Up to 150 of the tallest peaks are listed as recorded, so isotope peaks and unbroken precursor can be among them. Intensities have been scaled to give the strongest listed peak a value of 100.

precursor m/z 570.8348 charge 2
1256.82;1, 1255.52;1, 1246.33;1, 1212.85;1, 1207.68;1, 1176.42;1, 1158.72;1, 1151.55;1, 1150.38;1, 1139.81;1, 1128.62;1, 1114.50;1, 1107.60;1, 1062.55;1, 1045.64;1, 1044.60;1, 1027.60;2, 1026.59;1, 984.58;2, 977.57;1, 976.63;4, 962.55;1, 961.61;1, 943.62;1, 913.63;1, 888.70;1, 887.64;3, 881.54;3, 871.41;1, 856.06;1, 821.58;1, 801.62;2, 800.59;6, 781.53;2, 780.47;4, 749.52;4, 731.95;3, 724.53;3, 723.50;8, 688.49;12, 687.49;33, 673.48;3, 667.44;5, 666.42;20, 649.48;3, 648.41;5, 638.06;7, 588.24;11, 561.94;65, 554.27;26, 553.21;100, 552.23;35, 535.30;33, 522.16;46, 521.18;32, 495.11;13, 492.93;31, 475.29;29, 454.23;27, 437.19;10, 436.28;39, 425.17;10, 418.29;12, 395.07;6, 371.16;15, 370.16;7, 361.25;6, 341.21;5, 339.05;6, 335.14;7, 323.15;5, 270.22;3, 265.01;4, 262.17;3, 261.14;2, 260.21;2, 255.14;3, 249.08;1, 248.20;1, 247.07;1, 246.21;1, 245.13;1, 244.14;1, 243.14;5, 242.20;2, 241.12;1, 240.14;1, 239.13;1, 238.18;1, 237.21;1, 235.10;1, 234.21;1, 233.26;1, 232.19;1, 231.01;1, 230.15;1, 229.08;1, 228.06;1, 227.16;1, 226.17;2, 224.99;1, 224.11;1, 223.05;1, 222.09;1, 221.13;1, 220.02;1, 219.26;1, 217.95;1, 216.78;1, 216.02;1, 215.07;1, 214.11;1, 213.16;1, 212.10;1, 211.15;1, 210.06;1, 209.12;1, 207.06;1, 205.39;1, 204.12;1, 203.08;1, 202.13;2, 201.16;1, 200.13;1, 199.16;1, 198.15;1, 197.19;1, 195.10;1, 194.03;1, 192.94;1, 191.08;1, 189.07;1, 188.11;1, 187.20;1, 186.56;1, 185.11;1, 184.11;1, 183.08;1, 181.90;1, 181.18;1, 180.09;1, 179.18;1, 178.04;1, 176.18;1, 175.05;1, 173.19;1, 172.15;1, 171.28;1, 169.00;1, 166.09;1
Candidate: (+27.99)-QPSIVLGGTLK - 0.40; (+27.99)-QPSILVGGTLK - 0.35; anything else - 0.25
Measured neutral mass: 1139.655 Da
Matched peaks, taking the likeliest candidate:
243.14  y2-NH3
260.21  y2
323.15  b3-H2O
341.21  b3
361.25  y3
418.29  y4
436.28  b4-H2O
454.23  b4
475.29  y5
492.93  y10 2+
535.30  b5-H2O
553.21  b5
554.27  b5 M+1
561.94  p-H2O 2+
588.24  y6
648.41  b6-H2O
666.42  b6
667.44  b6 M+1
687.49  y7
688.49  y7 M+1
723.50  b7
724.53  b7 M+1
780.47  b8
781.53  b8 M+1
800.59  y8
801.62  y8 M+1
881.54  b9
887.64  y9
888.70  y9 M+1
976.63  b10-H2O

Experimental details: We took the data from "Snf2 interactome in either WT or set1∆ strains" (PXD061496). Organism of origin: Saccharomyces cerevisiae. Sample conditions: material: Snf2-GFP affinity purification; extract: GFP nanobody pull-down, in-gel trypsin digest. Digestion was done with trypsin. Mass spectrometer: Orbitrap Fusion. MS2 resolution: low (0.5 m/z tolerance).